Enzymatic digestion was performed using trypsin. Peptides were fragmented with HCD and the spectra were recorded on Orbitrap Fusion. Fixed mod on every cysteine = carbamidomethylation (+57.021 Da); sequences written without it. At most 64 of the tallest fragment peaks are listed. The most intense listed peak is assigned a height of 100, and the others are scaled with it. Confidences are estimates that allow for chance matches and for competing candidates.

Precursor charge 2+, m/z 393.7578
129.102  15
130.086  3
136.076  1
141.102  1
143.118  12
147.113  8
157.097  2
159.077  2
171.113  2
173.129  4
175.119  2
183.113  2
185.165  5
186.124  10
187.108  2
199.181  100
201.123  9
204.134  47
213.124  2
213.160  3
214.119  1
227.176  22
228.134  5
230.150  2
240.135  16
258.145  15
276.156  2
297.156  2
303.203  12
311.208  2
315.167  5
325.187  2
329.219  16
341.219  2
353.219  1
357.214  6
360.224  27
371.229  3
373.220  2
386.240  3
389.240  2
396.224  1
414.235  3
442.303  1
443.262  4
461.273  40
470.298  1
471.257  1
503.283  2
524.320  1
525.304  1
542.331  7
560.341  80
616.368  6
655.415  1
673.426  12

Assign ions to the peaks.
a2 at 199.18, y6 at 560.34, y2 at 204.13, y5 at 461.27, y4 at 360.22, b2 at 227.18, int VTG-H2O at 240.14, int VTG at 258.15, y1-H2O at 129.10, y7 at 673.43, y3 at 303.20, y2-H2O at 186.12, int VT at 201.12, y1 at 147.11, y6-H2O at 542.33, int VTGV at 357.21, int TGVG at 315.17, int IV-CO at 185.17, y5-H2O at 443.26, int VT-CO at 173.13, y1-NH3 at 130.09, int IVTG at 371.23, int IV at 213.16, int VT-H2O at 183.11, int TG at 159.08, int GV at 157.10, y2-NH3 at 187.11, y7-H2O at 655.42, int GVG at 214.12

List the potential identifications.
LIVTGVGK (confidence 99%)